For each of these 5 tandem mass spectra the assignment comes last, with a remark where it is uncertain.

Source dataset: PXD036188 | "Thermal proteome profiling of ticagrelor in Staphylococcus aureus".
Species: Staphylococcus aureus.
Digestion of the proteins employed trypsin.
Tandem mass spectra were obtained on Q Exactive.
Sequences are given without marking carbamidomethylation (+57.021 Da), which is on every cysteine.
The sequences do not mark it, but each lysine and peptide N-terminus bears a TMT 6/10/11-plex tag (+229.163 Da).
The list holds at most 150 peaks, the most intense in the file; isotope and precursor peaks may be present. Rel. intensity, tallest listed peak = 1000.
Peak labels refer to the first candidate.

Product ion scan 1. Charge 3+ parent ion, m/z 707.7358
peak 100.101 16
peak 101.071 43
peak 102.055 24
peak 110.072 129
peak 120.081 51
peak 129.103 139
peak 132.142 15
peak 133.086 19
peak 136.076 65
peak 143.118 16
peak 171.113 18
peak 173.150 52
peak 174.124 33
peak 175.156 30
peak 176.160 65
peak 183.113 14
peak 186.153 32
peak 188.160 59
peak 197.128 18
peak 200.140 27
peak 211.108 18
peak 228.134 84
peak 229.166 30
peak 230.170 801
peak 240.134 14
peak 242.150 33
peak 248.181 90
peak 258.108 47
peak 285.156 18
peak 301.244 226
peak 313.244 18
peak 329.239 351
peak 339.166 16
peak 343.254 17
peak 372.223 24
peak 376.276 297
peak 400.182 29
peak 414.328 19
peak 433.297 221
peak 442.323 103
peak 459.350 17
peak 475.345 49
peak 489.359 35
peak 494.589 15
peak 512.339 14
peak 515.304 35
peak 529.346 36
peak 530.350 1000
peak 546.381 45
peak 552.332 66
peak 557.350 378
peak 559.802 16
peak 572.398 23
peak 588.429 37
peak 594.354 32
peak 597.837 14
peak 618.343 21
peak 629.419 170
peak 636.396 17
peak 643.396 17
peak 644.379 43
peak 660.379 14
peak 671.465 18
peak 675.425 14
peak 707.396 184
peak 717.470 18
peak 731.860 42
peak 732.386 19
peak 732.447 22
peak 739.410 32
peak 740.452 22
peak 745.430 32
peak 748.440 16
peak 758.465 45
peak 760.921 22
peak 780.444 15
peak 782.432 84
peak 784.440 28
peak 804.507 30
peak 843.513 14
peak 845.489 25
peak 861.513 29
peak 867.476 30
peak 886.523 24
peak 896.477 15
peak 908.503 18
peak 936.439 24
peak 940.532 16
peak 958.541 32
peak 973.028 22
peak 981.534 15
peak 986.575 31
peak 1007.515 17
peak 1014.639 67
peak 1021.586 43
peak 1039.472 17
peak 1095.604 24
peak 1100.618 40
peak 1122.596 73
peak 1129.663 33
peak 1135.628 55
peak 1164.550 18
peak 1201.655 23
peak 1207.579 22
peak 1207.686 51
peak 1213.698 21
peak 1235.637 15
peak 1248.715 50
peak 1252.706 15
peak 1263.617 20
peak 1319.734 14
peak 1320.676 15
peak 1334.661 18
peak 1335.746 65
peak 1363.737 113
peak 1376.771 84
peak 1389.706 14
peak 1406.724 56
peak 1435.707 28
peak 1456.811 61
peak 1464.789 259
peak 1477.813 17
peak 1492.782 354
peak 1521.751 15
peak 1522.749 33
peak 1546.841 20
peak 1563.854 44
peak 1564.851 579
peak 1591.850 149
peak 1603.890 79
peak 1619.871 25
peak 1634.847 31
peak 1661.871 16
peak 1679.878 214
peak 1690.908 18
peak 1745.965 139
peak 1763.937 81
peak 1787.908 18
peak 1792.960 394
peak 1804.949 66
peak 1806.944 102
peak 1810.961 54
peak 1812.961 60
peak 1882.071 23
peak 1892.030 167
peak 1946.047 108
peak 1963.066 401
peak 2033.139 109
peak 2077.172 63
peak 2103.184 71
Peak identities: no assignments
Peptide call: none found

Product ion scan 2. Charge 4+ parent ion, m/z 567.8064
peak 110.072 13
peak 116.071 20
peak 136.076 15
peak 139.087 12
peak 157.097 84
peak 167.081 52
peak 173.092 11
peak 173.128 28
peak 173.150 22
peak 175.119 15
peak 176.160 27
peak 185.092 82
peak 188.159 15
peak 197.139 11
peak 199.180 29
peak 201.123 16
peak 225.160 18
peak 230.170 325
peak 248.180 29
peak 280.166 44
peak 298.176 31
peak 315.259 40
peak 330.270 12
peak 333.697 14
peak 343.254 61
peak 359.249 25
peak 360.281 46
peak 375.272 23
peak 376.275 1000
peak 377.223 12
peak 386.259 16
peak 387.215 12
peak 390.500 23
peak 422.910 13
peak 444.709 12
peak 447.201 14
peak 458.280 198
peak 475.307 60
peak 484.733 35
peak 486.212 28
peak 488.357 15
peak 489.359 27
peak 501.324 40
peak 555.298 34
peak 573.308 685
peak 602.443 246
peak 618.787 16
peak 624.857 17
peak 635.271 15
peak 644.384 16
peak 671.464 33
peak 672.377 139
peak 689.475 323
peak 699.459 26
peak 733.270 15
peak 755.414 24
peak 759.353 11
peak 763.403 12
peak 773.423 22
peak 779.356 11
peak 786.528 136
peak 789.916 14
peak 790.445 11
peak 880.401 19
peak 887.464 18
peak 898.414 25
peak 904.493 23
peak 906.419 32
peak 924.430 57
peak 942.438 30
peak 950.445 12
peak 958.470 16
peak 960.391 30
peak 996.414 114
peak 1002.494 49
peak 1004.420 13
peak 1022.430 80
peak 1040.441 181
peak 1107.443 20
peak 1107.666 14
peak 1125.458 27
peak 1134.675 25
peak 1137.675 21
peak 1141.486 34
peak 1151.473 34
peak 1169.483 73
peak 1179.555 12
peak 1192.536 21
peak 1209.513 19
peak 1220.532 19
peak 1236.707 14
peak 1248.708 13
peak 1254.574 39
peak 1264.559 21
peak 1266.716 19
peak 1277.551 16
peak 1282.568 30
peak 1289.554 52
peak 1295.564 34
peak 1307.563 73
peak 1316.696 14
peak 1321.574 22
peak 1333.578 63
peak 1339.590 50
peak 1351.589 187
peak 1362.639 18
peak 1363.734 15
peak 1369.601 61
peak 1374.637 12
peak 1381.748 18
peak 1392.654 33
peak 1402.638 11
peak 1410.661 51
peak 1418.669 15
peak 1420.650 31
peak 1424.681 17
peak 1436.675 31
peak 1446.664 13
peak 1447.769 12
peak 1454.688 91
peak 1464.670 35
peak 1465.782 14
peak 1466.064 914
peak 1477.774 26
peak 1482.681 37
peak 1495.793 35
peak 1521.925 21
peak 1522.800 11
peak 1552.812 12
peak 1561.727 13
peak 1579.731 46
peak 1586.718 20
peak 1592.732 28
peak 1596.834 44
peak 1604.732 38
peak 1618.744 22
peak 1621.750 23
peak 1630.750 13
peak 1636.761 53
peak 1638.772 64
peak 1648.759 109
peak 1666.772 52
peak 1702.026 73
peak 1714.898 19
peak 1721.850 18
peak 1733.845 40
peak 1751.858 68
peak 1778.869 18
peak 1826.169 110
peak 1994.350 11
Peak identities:
376.275	y1 +K
489.359	y2 +L
602.443	y3 +L
689.475	y4 +S
786.528	y5 +P
1266.716	y9
1381.748	y10 +D
1495.793	y11 +N
1596.834	y12 +T
343.254	b1 +I
458.280	b2 +D
573.308	b3 +D
672.377	b4 +V
773.423	b5 +T
887.464	b6 +N
1002.494	b7 +D
1169.483	b8 +E(ca)
1282.568	b9 +I
1369.601	b10 +S
1482.681	b11 +L
1579.731	b12 +P
1666.772	b13 +S
359.249	y1-NH3
671.464	y4-H2O
1248.708	y9-H2O
624.857	y9-H2O++
1363.734	y10-H2O
1477.774	y11-H2O
789.916	y12-H2O++
555.298	b3-H2O
755.414	b5-H2O
1151.473	b8-H2O
1264.559	b9-H2O
1351.589	b10-H2O
1464.670	b11-H2O
1561.727	b12-H2O
1648.759	b13-H2O
315.259	a1
644.384	a4
1141.486	a8
1254.574	a9
1454.688	a11
1638.772	a13
157.097	PS-CO internal
167.081	PS-H2O internal
173.128	VT-CO internal
185.092	PS internal
201.123	VT internal
280.166	SLP-H2O internal
298.176	SLP internal
230.170	intact tag
Peptide call: IDDVTNDEISLPSLLK with a calcium ion in place of two protons (+37.947 Da); the site is not settled (prob. 90%)

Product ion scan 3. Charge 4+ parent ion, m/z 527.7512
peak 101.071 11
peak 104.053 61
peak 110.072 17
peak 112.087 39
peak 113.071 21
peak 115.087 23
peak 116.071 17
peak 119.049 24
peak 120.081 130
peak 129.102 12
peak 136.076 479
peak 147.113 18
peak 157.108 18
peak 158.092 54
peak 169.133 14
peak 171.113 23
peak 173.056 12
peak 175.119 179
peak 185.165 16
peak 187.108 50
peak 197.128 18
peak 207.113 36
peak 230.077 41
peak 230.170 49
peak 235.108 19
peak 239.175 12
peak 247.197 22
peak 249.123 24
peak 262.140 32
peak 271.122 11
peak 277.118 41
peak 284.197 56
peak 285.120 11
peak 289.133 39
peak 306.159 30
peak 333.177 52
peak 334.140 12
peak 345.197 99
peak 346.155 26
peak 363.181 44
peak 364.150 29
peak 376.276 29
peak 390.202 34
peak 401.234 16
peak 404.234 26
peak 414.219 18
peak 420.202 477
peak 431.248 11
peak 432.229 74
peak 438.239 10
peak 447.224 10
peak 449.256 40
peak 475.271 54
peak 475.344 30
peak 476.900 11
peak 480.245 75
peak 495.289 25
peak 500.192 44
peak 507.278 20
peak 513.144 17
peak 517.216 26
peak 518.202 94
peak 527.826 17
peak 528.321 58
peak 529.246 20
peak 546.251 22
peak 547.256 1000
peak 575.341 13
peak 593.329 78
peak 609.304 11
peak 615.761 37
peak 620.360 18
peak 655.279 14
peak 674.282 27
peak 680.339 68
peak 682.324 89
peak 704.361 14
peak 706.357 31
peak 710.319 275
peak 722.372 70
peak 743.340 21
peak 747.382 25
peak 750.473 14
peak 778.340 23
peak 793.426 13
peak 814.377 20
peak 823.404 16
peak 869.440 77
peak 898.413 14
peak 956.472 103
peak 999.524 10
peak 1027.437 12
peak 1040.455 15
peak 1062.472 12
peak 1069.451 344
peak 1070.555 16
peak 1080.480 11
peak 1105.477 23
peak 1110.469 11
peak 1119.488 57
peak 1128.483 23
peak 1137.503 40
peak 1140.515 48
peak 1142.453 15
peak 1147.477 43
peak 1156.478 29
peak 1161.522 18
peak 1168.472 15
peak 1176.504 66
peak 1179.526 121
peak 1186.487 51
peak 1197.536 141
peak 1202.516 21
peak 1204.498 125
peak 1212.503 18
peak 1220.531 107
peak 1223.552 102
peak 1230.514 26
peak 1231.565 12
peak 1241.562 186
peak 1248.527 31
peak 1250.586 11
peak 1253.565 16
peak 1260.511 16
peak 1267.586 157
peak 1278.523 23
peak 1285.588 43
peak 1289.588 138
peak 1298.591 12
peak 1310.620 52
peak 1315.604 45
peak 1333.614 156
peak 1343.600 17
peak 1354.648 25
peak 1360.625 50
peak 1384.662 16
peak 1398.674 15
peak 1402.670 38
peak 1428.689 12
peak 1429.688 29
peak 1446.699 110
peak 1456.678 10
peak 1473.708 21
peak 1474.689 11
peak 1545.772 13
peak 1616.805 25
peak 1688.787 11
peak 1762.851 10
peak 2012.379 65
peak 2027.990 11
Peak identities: no assignments
Peptide call: not identified

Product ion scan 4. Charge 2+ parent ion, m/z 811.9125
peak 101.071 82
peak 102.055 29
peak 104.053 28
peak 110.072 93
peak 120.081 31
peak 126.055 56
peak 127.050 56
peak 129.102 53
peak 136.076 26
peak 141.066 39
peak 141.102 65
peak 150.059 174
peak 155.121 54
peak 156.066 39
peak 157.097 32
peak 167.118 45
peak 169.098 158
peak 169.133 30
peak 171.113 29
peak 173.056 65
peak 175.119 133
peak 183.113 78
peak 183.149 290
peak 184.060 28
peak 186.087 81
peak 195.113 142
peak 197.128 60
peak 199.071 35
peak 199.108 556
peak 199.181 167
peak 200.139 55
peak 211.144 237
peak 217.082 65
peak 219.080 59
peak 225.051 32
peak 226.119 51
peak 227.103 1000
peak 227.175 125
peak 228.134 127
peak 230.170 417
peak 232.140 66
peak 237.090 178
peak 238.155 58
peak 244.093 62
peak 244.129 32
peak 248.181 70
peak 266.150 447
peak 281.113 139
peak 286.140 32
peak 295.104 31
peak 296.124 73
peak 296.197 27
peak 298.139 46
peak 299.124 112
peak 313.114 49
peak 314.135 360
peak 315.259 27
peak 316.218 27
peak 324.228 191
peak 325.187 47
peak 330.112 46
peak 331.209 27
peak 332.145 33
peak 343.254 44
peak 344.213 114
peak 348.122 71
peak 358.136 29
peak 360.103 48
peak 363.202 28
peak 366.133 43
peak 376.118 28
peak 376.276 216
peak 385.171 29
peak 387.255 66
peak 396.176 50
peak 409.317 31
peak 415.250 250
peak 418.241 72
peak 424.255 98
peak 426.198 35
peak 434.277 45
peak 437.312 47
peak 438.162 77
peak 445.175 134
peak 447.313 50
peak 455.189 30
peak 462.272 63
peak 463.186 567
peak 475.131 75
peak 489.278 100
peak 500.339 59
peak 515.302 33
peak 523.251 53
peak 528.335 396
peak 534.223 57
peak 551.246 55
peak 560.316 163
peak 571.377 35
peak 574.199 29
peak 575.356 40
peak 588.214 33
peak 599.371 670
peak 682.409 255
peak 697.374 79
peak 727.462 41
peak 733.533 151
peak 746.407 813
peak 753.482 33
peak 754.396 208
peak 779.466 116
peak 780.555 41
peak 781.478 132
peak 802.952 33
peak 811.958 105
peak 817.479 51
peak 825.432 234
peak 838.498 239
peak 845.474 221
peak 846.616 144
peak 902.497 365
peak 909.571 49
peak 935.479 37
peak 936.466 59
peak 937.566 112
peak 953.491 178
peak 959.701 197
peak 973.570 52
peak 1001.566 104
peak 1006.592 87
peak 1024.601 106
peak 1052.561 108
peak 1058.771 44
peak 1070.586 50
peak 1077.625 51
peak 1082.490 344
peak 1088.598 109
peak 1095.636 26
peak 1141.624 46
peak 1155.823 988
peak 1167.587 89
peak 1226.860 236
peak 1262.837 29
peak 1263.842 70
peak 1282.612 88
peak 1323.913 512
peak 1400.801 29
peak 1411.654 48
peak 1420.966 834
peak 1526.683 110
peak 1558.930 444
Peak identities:
150.059	y1 +M
237.090	y2 +S
366.133	y3 +E
463.186	y4 +P
534.223	y5 +A
344.213	b1 +N
415.250	b2 +A
528.335	b3 +L
599.371	b4 +A
746.407	b5 +M(ox)
845.474	b6 +V
902.497	b7 +G
1001.566	b8 +V
1088.598	b9 +S
219.080	y2-H2O
348.122	y3-H2O
445.175	y4-H2O
682.409	b5-CH4SO
781.478	b6-CH4SO
838.498	b7-CH4SO
937.566	b8-CH4SO
1024.601	b9-CH4SO
1070.586	b9-H2O
1095.636	b10-CH4SO
1141.624	b10-H2O
316.218	a1
387.255	a2
500.339	a3
571.377	a4
817.479	a6
973.570	a8
226.119	GVS-H2O internal
244.129	GVS internal
296.124	PES-H2O internal
298.139	APE internal
314.135	PES internal
385.171	SAPE internal
102.055	E immonium
104.053	M immonium
230.170	intact tag
Peptide call: NALAM(ox)VGVSAPESM via the M+1 peak (prob. 99%)
Modifications: oxidation on M5
Bonds covered: 13 of 13
Taxon: Staphylococcus aureus

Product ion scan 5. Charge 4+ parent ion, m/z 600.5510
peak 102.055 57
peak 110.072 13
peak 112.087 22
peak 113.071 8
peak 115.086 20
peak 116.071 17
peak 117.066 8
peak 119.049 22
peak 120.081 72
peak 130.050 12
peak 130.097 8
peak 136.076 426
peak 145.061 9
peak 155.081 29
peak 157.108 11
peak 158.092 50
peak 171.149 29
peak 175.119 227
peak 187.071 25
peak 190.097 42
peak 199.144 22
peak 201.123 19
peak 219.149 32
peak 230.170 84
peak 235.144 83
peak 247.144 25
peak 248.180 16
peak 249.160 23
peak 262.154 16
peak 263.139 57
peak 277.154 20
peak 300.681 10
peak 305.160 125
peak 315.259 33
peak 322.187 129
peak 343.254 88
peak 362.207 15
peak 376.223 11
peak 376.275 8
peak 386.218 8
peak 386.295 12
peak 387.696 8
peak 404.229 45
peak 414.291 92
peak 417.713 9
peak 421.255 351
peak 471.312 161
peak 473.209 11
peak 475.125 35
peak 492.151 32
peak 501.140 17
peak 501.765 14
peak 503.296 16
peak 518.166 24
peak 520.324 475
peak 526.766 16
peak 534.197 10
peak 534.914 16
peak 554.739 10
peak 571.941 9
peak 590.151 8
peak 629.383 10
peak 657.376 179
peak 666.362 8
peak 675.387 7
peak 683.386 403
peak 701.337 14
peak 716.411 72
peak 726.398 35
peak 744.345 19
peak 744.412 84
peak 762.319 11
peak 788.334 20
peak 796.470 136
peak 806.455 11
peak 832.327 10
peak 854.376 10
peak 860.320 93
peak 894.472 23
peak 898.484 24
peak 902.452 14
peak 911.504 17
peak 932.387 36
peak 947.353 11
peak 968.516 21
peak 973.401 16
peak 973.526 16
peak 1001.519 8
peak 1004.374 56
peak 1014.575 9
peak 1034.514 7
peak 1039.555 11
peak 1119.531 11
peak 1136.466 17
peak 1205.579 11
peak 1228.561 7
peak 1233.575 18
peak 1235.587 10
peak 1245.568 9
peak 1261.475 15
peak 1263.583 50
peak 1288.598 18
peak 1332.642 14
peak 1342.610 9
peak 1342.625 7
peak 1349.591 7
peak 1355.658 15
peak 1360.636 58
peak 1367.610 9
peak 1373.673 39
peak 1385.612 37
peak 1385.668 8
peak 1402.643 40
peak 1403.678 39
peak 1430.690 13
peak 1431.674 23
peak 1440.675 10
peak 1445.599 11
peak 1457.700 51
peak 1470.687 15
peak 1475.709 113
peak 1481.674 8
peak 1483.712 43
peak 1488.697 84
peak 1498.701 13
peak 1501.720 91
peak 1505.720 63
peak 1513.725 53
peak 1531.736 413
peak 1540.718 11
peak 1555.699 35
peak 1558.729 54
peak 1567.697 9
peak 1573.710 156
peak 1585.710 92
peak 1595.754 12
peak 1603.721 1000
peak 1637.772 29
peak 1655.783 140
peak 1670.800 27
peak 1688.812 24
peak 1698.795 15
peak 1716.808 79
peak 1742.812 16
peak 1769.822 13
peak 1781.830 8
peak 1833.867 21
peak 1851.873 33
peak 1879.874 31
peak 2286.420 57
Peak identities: no assignments
Peptide call: none found